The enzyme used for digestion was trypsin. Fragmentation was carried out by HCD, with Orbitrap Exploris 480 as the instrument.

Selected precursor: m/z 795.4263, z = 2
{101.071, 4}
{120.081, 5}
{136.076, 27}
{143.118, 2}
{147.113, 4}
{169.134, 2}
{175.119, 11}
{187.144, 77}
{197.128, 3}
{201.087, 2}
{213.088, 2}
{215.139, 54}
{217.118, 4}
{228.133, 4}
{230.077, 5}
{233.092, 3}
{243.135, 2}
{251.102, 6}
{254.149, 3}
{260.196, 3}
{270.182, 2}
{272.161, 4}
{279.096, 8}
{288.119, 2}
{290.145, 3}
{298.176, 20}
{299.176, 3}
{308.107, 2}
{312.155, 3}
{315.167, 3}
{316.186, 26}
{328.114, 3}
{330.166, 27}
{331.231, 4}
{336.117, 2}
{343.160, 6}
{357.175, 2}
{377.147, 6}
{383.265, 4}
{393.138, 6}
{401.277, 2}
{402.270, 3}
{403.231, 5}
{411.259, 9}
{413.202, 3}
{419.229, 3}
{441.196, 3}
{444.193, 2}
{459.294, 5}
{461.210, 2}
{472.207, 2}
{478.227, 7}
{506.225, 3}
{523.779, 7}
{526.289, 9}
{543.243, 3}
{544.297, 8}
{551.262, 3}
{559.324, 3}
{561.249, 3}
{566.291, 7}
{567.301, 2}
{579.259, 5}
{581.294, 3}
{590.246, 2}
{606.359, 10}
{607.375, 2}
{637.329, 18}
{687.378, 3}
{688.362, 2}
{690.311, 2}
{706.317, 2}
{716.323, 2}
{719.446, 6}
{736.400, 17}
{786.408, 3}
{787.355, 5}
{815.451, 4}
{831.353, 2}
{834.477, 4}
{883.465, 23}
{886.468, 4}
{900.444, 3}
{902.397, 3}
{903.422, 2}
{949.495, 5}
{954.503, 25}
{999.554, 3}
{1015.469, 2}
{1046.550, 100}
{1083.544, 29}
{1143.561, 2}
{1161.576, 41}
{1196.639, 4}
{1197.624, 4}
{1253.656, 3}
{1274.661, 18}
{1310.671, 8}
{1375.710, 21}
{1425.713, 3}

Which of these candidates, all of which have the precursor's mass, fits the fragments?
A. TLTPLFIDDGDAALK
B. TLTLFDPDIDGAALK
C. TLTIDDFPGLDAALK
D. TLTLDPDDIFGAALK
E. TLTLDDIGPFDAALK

Answer: D
For the b and y ions, the match counts are 9 for A, 12 for B, 14 for C, 19 for D and 14 for E.

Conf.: 99%
Explained peaks:
120.081 → imm F
147.113 → y1
187.144 → a2
197.128 → b2-H2O
213.088 → int. DP
215.139 → b2
260.196 → y2
298.176 → b3-H2O
312.155 → int. TLD-H2O
316.186 → b3
328.114 → int. DPD
330.166 → int. TLD
331.231 → y3
402.270 → y4
411.259 → b4-H2O
441.196 → int. LDPD
459.294 → y5
523.779 → y10++
526.289 → b5-H2O
544.297 → b5
581.294 → y11++
606.359 → y6
688.362 → y13++
719.446 → y7
834.477 → y8
949.495 → y9
1046.550 → y10
1143.561 → y11-H2O
1161.576 → y11
1274.661 → y12
1375.710 → y13
1425.713 → b14-H2O
Probably mixed in: YDGGLEAFVAYLDR, charge 2, m/z 794.88; its peaks: y1 175.119, b2 279.096, y2 290.145, b3 336.117, b4 393.138, y3 403.231, b5 506.225, y4 566.291, y5 637.329, y6 736.400, y7 883.465, y8 954.503, y9 1083.544, y11 1253.656, y12 1310.671